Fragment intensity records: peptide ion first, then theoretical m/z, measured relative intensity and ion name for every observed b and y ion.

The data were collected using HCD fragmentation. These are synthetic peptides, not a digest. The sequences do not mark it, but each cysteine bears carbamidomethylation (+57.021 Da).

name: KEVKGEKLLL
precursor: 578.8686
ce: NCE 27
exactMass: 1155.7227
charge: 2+
x: [245.186, 258.145, 357.213, 400.237, 450.300, 456.779, 485.308, 513.321, 514.821, 672.429, 799.467, 800.524, 899.592, 912.551, 1028.635]
rel: [20, 5, 10, 4, 5, 22, 5, 100, 6, 6, 8, 10, 11, 26, 10]
label: ["y2", "b2", "b3", "b7^2", "y8^2", "b8^2", "b4", "b9^2", "y9^2", "y6", "b7", "y7", "y8", "b8", "y9"]

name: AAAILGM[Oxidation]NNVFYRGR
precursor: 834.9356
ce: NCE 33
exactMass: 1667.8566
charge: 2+
x: [143.081, 175.119, 214.119, 232.140, 327.203, 388.242, 440.287, 456.246, 497.308, 513.267, 551.305, 586.785, 671.838, 698.373, 728.380, 797.442, 799.417, 911.485, 1025.528, 1229.584, 1342.668]
rel: [20, 16, 100, 17, 60, 4, 8, 3, 5, 11, 3, 2, 3, 8, 4, 4, 3, 3, 6, 7, 3]
label: ["b2", "y1", "b3", "y2", "b4", "y3", "b5", "y7^2", "b6", "y8^2", "y4", "y9^2", "y11^2", "y5", "y12^2", "y6", "y14^2", "y7", "y8", "y10", "y11"]

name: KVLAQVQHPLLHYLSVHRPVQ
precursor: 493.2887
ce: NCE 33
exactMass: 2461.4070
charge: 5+
x: [147.076, 228.171, 246.145, 270.679, 318.682, 341.255, 343.198, 368.217, 411.733, 412.560, 450.254, 452.772, 455.610, 468.275, 487.949, 499.299, 501.298, 520.300, 540.350, 547.659, 549.806, 557.840, 565.986, 608.672, 614.382, 618.336, 636.358, 639.419, 641.695, 674.878, 682.912, 684.381, 707.413, 708.060, 731.420, 735.426, 767.477, 779.946, 822.458, 848.476, 912.505, 935.542, 962.039, 1098.605, 1235.664]
rel: [100, 6, 5, 3, 15, 7, 11, 3, 8, 6, 6, 9, 3, 13, 3, 26, 2, 20, 10, 2, 25, 10, 11, 2, 7, 20, 31, 3, 9, 8, 5, 6, 6, 15, 5, 8, 5, 33, 26, 6, 3, 13, 3, 7, 2]
label: ["y1", "b2", "y2", "b5^2", "y5^2", "b3", "y3", "y6^2", "y7^2", "y10^3", "y11^3", "b8^2", "b12^3", "y8^2", "y12^3", "y4", "b9^2", "y13^3", "b5", "b14^3", "y9^2", "b10^2", "y14^3", "y15^3", "b11^2", "y10^2", "y5", "b6", "y16^3", "y11^2", "b12^2", "y17^3", "b18^3", "y18^3", "y12^2", "y6", "b7", "y13^2", "y7", "y14^2", "y15^2", "y8", "y16^2", "y9", "y10"]

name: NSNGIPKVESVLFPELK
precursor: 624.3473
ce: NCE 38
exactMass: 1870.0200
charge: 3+
x: [147.113, 202.082, 243.650, 260.197, 373.147, 389.239, 486.292, 633.361, 644.879, 693.406, 746.445, 810.447, 845.513, 932.545, 1061.588, 1160.656, 1288.751, 1385.804]
rel: [17, 23, 1, 48, 11, 6, 100, 33, 6, 11, 23, 2, 5, 12, 13, 13, 1, 6]
label: ["y1", "b2", "y4^2", "y2", "b4", "y3", "y4", "y5", "y11^2", "y12^2", "y6", "b8", "y7", "y8", "y9", "y10", "y11", "y12"]

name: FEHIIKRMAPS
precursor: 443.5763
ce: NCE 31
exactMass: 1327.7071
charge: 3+
x: [106.050, 203.103, 274.140, 277.118, 345.192, 401.734, 414.177, 458.276, 462.774, 526.805, 528.295, 561.281, 563.813, 591.327, 612.340, 640.345, 689.376, 802.460, 915.544]
rel: [15, 78, 9, 25, 3, 6, 49, 17, 7, 100, 20, 14, 72, 49, 3, 3, 25, 47, 21]
label: ["y1", "y2", "y3", "b2", "y6^2", "y7^2", "b3", "y8^2", "b7^2", "y9^2", "b8^2", "y5", "b9^2", "y10^2", "b10^2", "b5", "y6", "y7", "y8"]

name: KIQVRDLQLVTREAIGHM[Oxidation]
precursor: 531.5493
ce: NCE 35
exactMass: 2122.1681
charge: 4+
x: [166.053, 242.186, 303.112, 360.134, 370.245, 370.724, 465.727, 473.218, 484.300, 491.296, 515.261, 544.255, 547.838, 550.993, 552.295, 571.803, 585.317, 588.688, 597.372, 607.695, 628.004, 635.832, 653.381, 665.698, 692.374, 790.468, 825.986, 882.528, 911.039]
rel: [100, 8, 12, 12, 2, 7, 2, 2, 2, 6, 7, 1, 4, 3, 3, 6, 10, 2, 2, 20, 53, 2, 4, 53, 2, 19, 2, 2, 22]
label: ["y1", "b2", "y2", "y3", "b3", "b6^2", "y8^2", "y4", "b12^3", "b8^2", "y9^2", "y5", "b9^2", "b14^3", "y14^3", "y10^2", "y15^3", "b15^3", "b10^2", "b16^3", "y16^3", "y11^2", "b17^3", "y17^3", "y12^2", "b13^2", "b14^2", "b15^2", "b16^2"]

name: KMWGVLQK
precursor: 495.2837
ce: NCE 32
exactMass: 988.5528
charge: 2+
x: [147.113, 260.143, 275.171, 365.716, 388.255, 431.236, 446.222, 487.324, 503.243, 544.345, 602.312, 715.396, 730.425, 843.455, 861.465]
rel: [37, 12, 23, 9, 30, 7, 14, 14, 4, 34, 48, 20, 100, 12, 52]
label: ["y1", "b2", "y2", "y6^2", "y3", "y7^2", "b3", "y4", "b4", "y5", "b5", "b6", "y6", "b7", "y7"]

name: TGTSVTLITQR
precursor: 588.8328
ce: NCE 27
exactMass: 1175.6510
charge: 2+
x: [159.076, 175.119, 260.124, 303.178, 347.156, 404.225, 415.758, 446.225, 509.798, 517.309, 547.272, 630.393, 660.356, 731.441, 830.509, 917.541, 1018.589, 1075.611]
rel: [11, 4, 13, 5, 5, 30, 1, 5, 2, 32, 2, 28, 2, 100, 24, 27, 5, 2]
label: ["b2", "y1", "b3", "y2", "b4", "y3", "y7^2", "b5", "y9^2", "y4", "b6", "y5", "b7", "y6", "y7", "y8", "y9", "y10"]

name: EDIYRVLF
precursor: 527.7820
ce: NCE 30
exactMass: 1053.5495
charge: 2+
x: [166.086, 245.077, 279.170, 534.340, 677.325, 697.403, 776.394, 810.487, 889.478, 925.514]
rel: [68, 29, 20, 36, 10, 100, 19, 48, 20, 18]
label: ["y1", "b2", "y2", "y4", "b5", "y5", "b6", "y6", "b7", "y7"]

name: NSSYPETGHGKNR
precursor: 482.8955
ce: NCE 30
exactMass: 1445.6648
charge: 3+
x: [175.119, 202.082, 289.114, 306.172, 334.683, 385.207, 449.728, 474.278, 498.254, 579.786, 611.337, 623.302, 666.818, 668.359, 769.406, 898.449, 995.502]
rel: [1, 11, 2, 2, 1, 10, 4, 7, 100, 23, 3, 13, 6, 5, 8, 3, 10]
label: ["y1", "b2", "b3", "y5^2", "y6^2", "y7^2", "y8^2", "y4", "y9^2", "y10^2", "y5", "y11^2", "y12^2", "y6", "y7", "y8", "y9"]

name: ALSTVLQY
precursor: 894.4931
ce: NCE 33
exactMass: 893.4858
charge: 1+
x: [182.081, 185.128, 272.160, 310.140, 373.208, 472.277, 585.361, 623.340, 713.419]
rel: [8, 77, 31, 52, 40, 100, 19, 4, 8]
label: ["y1", "b2", "b3", "y2", "b4", "b5", "b6", "y5", "b7"]

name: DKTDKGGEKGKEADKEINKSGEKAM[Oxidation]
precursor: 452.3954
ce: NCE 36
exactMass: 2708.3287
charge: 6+
x: [166.053, 173.092, 237.090, 244.129, 256.130, 276.128, 294.653, 319.644, 323.164, 345.177, 365.185, 374.854, 382.203, 383.692, 416.196, 417.552, 425.218, 440.713, 448.897, 455.894, 460.204, 479.573, 480.243, 487.239, 497.255, 508.754, 522.587, 529.937, 551.249, 561.777, 565.286, 572.801, 572.951, 584.293, 588.299, 610.646, 625.824, 638.281, 672.841, 683.338, 730.355, 766.376, 783.377, 880.419]
rel: [48, 30, 32, 73, 5, 3, 7, 20, 2, 33, 48, 2, 12, 35, 8, 23, 18, 78, 27, 3, 53, 13, 18, 57, 63, 7, 5, 18, 100, 38, 23, 5, 12, 18, 10, 5, 10, 88, 17, 5, 5, 12, 7, 3]
label: ["y1", "b3^2", "y2", "b2", "y7^3", "y5^2", "b5^2", "y6^2", "b6^2", "b3", "y3", "y10^3", "b11^3", "y7^2", "b8^2", "y11^3", "b12^3", "y8^2", "b13^3", "y12^3", "b4", "y13^3", "b9^2", "b14^3", "y9^2", "b10^2", "y14^3", "b15^3", "y5", "y10^2", "y15^3", "b11^2", "b16^3", "y16^3", "b5", "b17^3", "y11^2", "y6", "b13^2", "y12^2", "b14^2", "y7", "y14^2", "y8"]

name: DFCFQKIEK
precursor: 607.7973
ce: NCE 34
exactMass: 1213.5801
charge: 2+
x: [147.113, 263.103, 276.155, 389.239, 396.734, 423.133, 476.750, 517.334, 550.284, 570.202, 645.393, 698.260, 792.461, 826.355, 939.439, 952.492, 1068.482]
rel: [100, 40, 40, 35, 5, 57, 91, 58, 39, 9, 37, 9, 97, 4, 20, 79, 13]
label: ["y1", "b2", "y2", "y3", "y6^2", "b3", "y7^2", "y4", "y8^2", "b4", "y5", "b5", "y6", "b6", "b7", "y7", "b8"]

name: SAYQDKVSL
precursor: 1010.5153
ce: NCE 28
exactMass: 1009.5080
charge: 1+
x: [322.140, 446.297, 450.198, 561.324, 565.225, 689.383, 693.320, 792.389, 852.446, 879.421]
rel: [14, 16, 14, 11, 25, 4, 21, 100, 5, 28]
label: ["b3", "y4", "b4", "y5", "b5", "y6", "b6", "b7", "y7", "b8"]